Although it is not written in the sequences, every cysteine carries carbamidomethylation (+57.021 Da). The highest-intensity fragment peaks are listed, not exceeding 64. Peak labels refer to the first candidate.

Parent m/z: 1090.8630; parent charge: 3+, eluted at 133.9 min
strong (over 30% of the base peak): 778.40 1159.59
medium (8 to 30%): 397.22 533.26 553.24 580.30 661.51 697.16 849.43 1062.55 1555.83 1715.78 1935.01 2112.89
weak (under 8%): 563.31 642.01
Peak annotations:
778.40	y7
849.43	y8
1062.55	y10
1159.59	y11
580.30	y11++
1555.83	y14
1715.78	b14
397.22	internal PWL
Proposed peptide: GTSAFAWQWWHTQQPWLPNVAPPNHTGR (confidence 60%) or other (confidence 40%)

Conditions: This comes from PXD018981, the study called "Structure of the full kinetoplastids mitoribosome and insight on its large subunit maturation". The study covers Leishmania tarentolae and Trypanosoma cruzi cruzi. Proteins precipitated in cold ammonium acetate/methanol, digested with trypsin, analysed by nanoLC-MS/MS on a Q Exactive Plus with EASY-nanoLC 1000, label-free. For digestion, trypsin was used.